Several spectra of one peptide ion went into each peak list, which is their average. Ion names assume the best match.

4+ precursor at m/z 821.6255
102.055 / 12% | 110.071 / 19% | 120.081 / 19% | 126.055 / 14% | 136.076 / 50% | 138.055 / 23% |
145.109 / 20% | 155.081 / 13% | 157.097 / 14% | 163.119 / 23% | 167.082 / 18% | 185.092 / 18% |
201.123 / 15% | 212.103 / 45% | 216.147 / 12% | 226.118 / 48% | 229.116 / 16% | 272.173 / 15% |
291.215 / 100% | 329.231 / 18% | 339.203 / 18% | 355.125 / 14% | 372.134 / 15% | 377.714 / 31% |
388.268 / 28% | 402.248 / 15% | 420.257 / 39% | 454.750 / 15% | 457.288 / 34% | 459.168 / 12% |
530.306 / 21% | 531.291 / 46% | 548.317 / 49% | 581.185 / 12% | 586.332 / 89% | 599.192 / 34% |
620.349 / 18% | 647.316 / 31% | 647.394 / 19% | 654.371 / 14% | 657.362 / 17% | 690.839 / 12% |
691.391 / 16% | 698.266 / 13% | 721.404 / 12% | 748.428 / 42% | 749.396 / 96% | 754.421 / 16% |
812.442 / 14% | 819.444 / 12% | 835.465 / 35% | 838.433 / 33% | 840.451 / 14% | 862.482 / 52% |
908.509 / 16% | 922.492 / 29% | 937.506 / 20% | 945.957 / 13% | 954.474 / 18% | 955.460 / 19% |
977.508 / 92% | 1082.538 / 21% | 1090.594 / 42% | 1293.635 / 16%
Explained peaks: 102.055 = Imm-E; 136.076 = Imm-Y; 145.109 = intact tag; 201.123 = int(LS); 212.103 = int(PN); 216.147 = b1; 229.116 = int(ID); 291.215 = y1; 329.231 = b2; 372.134 = int(PNC(+57.02)); 402.248 = y2-H2O; 420.257 = y2; 457.288 = b3; 459.168 = int(PNC(+57.02)S); 530.306 = y3-H2O; 531.291 = y3-NH3; 548.317 = y3; 586.332 = b4; 647.316 = y10++; 721.404 = a5; 748.428 = y5; 749.396 = b5; 835.465 = y6; 862.482 = b6; 922.492 = y7; 977.508 = b7; 1082.538 = y8; 1090.594 = b8; 1293.635 = y10
Ranked matches:
1. (+144.10)-AIQEYIDLSSDTEDVS(+79.97)PNC(+57.02)SSTVQEK(+144.10) (confidence 50%)
2. (+144.10)-AIQEYIDLSS(+79.97)DTEDVSPNC(+57.02)SSTVQEK(+144.10) (confidence 25%)
3. (+144.10)-AIQEYIDLS(+79.97)SDTEDVSPNC(+57.02)SSTVQEK(+144.10) (confidence 10%)
4. (+144.10)-AIQEYIDLSSDT(+79.97)EDVSPNC(+57.02)SSTVQEK(+144.10) (confidence 10%)

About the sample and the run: Sample organism: Mus musculus. MS/MS fragmentation: HCD.